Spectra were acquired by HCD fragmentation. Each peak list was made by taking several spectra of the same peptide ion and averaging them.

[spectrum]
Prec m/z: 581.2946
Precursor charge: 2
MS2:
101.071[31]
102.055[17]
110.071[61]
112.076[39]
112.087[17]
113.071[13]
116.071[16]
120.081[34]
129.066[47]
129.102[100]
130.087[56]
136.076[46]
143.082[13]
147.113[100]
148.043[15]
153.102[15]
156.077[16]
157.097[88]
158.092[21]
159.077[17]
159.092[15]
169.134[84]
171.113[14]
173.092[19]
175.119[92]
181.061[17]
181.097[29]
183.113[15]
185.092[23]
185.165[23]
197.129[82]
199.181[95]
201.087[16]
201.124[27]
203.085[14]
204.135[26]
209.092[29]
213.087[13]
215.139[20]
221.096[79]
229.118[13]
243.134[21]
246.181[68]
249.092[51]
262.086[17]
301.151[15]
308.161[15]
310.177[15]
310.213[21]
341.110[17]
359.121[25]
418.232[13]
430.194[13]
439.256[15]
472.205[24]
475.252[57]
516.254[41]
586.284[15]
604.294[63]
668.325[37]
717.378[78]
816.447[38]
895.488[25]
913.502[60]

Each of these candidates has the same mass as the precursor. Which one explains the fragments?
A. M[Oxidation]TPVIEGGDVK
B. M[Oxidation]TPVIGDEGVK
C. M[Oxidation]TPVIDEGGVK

The answer is A, M[Oxidation]TPVIEGGDVK.

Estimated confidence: secure
Ions assigned:
- imm. E, 102.06
- y1-H2O, 129.10
- y1-NH3, 130.09
- y1, 147.11
- b2-CH4SO, 185.09
- a2, 221.10
- y2, 246.18
- b2, 249.09
- internal PVI, 310.21
- internal EGGD, 359.12
- y4, 418.23
- internal PVIE, 439.26
- y5, 475.25
- y6-H2O, 586.28
- y6, 604.29
- y7, 717.38
- y8, 816.45
- y9-H2O, 895.49
- y9, 913.50